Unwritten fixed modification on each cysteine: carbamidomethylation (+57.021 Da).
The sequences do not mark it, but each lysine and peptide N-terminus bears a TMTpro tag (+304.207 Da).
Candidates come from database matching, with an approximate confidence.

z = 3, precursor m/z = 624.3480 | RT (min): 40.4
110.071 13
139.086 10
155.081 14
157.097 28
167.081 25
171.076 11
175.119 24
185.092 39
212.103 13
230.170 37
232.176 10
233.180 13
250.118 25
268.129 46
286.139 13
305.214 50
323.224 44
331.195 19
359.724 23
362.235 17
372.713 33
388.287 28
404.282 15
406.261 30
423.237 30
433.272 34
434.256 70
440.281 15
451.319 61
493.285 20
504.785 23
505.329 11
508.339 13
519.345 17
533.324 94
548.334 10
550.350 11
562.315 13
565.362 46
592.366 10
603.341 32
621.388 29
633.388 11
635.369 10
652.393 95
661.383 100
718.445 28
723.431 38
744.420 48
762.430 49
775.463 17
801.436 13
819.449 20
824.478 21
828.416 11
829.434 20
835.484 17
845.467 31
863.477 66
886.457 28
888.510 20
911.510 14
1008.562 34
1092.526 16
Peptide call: EVQTTPSTASNK (0.99)
Modifications: only the fixed ones
Formula: C67[13C]14H137N17[15N]4O28
Calculated mass: 1870.0293 Da
Error: -3.8 ppm
Explained intensity: 59%
Backbone bonds with an ion: 11 of 11
Source protein: Lysophosphatidylcholine acyltransferase 2 (LPCAT2, Q7L5N7)
Organism: Homo sapiens
Fragment assignments: b3 at 661.383; y3 at 652.393; b2 at 533.324; b1 at 434.256; b5 at 863.477; y1 at 451.319; whole tag at 305.214; b4 at 762.430; b4-H2O at 744.420; internal TPS-H2O at 268.129; y2 at 565.362; internal PS at 185.092; y4 at 723.431; y7 at 1008.562; b5-H2O at 845.467; a1 at 406.261; internal PS-CO at 157.097; internal PS-H2O at 167.081; y7^2+ at 504.785; y5 at 824.478; a5 at 835.484; y6 at 911.510; internal TPS at 286.139; a3 at 633.388; a2 at 505.329; y3-NH3 at 635.369; y2-NH3 at 548.334

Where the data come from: The sample was obtained from Homo sapiens. Digestion was done with trypsin. Fragment spectra were generated by HCD and measured on Orbitrap Exploris 480.